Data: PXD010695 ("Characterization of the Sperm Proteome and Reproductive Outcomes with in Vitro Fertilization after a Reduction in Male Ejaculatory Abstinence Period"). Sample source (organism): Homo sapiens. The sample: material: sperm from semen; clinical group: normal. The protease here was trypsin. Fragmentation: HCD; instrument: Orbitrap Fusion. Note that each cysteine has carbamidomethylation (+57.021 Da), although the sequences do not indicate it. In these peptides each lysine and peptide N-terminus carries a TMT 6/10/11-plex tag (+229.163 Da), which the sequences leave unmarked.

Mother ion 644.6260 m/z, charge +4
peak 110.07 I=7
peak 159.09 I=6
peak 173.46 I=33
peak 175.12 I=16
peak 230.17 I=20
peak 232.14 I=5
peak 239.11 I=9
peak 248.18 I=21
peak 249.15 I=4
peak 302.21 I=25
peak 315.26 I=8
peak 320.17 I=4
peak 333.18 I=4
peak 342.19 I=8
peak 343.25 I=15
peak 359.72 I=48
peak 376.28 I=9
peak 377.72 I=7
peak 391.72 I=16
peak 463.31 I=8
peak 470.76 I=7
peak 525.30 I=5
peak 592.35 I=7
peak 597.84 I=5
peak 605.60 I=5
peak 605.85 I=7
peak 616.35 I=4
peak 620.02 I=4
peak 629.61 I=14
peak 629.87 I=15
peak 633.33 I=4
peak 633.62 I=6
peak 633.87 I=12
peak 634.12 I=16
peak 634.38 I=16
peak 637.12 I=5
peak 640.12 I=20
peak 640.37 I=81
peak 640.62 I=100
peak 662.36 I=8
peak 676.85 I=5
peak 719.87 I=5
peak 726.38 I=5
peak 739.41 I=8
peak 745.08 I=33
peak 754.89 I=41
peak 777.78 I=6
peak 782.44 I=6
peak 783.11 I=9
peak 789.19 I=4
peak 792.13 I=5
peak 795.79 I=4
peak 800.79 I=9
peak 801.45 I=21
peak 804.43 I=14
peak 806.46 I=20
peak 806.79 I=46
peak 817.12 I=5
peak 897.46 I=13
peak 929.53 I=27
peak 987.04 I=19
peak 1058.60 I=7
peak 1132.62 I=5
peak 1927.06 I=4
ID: LPKPSRDELFTDDKAR
Est. probability: 90%
Alternative assignments: none close
Chemical formula: C106[13C]12H194N27[15N]3O33 | Matched intensity: 47% | Source protein: Carnitine O-palmitoyltransferase 2, mitochondrial (CPT2, P23786) | Protein's organism: Homo sapiens | Order taken from the database: P2-R6, L9-D12, K14-A15
Peak labels: 175.12 -> y1 | 302.21 -> y3²⁺ | 359.72 -> y4²⁺ | 597.84 -> y8²⁺ | 662.36 -> y9²⁺ | 719.87 -> y10²⁺ | 745.08 -> y15³⁺ | 343.25 -> b1 | 929.53 -> b12²⁺ | 620.02 -> b12³⁺ | 987.04 -> b13²⁺ | 315.26 -> a1 | 640.12 -> p-H2O⁴⁺ | 640.37 -> p-NH3⁴⁺ | 230.17 -> cleaved tag | 640.62 -> p-NH3⁴⁺ isotope